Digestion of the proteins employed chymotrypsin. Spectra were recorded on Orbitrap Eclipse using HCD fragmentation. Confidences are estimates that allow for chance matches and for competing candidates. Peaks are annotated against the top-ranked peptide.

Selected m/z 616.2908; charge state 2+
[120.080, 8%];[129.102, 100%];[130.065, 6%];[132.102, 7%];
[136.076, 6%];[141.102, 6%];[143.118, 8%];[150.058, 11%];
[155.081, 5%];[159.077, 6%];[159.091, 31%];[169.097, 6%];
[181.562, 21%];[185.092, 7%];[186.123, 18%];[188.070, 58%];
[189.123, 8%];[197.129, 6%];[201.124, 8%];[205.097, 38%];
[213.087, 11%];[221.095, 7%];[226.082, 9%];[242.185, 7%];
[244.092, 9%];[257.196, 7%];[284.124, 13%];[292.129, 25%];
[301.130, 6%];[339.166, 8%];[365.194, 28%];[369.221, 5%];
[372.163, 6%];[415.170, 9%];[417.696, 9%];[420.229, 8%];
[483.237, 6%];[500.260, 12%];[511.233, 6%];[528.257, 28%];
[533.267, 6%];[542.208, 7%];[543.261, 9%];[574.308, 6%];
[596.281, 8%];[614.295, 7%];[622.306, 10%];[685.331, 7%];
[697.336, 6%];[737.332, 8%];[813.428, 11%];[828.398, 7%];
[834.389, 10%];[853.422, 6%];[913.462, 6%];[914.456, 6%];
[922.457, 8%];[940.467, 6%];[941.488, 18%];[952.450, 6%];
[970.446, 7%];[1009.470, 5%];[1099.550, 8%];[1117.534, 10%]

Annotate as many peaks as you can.
205.097: y1
292.129: y2
365.194: b3
528.257: b4
853.422: b7
511.233: b4-17
1009.470: b9-18
500.260: a4
136.076: immonium Y
159.091: immonium W

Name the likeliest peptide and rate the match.
- LNHYPVESSW - 99%

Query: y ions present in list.
y1 and y2.

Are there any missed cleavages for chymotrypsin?
1 skipped, after L1.

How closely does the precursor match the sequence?
Error +0.1 ppm vs. calculated m/z 616.2907.

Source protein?
ATP-dependent RNA helicase DHX30 (DHX30, Q7L2E3), residues 362 to 371.